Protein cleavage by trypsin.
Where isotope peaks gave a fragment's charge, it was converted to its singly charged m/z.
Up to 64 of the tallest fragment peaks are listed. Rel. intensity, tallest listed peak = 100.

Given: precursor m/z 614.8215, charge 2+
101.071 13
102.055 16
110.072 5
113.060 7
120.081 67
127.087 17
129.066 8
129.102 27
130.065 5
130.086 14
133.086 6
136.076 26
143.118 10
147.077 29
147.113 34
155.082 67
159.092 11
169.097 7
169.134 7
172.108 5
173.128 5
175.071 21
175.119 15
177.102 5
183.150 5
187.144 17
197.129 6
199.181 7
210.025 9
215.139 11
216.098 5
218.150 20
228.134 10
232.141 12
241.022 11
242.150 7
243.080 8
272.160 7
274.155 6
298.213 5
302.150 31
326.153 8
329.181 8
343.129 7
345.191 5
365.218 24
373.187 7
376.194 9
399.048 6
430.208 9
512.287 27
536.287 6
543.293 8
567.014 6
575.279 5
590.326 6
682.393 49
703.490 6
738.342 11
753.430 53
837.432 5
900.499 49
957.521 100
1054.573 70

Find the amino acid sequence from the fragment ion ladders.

The precursor's neutral mass is 1227.628 Da, given m/z 614.8215 and charge 2+.

Beginning at water plus a proton (19.018), read the y ions from the C-terminus:
y1 147.113: +128.095 = K
y2 218.150: +71.037 = A
y3 365.218: +147.068 = F
y4 512.287: +147.069 = F
y6 682.393: +170.106 = possibly A + V, or G + L/I
y7 753.430: +71.037 = A
y8 900.499: +147.069 = F
y9 957.521: +57.022 = G
y10 1054.573: +97.052 = P
The last y ion falls 174.06 short of MH+, which corresponds to tentatively S + S

The steps fix [gap 174.06]PGFA[gap 170.106]FFAK, where a mass stands for residues that they leave open.

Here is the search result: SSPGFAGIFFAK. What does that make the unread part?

The gap of 174.06 is SS, calculated 174.064.
The gap of 170.106 is GI, calculated 170.106.
The whole peptide comes to 1227.629 Da, against 1227.628 measured.

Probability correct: 99%
Assigned peaks: 101.071 [int AG-CO], 120.081 [imm F], 127.087 [int PG-CO], 129.066 [int AG], 129.102 [y1-H2O], 130.086 [y1-NH3], 147.077 [a2], 147.113 [y1], 155.082 [int PG], 175.071 [b2], 218.150 [y2], 242.150 [int AGI], 302.150 [int PGF], 365.218 [y3], 373.187 [int PGFA], 430.208 [int PGFAG], 512.287 [y4], 543.293 [int PGFAGI], 682.393 [y6], 753.430 [y7], 900.499 [y8], 957.521 [y9], 1054.573 [y10]